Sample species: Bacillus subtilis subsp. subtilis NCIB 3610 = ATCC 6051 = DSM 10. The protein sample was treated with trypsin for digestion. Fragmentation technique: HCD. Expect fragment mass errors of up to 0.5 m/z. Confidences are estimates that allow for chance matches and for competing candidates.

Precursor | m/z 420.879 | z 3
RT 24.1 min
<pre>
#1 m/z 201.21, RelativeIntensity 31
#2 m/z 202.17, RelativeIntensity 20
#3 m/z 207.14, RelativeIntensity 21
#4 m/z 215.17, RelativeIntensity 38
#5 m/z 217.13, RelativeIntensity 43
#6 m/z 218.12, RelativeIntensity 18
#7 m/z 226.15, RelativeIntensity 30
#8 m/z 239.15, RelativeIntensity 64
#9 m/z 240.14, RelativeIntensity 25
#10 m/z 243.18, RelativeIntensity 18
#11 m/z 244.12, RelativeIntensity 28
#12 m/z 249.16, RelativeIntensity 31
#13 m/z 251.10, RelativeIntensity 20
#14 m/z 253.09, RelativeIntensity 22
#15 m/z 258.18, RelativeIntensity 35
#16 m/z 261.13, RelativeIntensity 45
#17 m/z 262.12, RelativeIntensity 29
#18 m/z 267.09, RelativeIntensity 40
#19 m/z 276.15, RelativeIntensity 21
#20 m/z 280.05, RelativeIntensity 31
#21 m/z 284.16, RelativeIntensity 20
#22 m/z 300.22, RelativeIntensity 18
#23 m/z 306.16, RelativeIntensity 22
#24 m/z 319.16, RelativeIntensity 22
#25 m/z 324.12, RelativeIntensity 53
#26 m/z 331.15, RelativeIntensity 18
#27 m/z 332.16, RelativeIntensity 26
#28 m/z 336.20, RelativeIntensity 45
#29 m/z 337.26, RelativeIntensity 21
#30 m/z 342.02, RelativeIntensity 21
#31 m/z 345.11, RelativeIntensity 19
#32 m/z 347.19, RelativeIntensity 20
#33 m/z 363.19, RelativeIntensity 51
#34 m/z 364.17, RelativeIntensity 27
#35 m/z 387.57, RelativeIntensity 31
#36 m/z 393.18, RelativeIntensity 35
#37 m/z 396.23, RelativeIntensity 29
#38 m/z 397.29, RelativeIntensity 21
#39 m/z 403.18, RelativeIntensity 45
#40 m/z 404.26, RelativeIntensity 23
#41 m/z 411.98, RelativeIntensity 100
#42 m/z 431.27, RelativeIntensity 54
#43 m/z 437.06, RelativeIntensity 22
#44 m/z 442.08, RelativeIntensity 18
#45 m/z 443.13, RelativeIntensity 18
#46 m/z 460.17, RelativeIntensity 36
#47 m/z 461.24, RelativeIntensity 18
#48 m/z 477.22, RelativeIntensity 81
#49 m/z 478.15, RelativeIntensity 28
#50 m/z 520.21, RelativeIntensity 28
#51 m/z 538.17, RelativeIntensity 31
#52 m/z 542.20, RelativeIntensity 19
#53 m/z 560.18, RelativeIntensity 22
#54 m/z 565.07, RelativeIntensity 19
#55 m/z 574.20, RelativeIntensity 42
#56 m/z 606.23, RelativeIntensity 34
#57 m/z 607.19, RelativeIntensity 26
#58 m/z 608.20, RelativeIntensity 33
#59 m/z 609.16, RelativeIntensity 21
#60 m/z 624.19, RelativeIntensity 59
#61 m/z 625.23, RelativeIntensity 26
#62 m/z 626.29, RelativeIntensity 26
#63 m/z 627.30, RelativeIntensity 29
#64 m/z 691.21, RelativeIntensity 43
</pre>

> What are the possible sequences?
ADHITYEGLNK, probability 0.99

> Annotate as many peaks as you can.
431.27: y4, 324.12: b3, 261.13: y2, 538.17: b5 or y9++, 244.12: y2-NH3, 306.16: b3-H2O, 437.06: b4, 560.18: y5, 243.18: y2-H2O

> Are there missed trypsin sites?
No site was missed.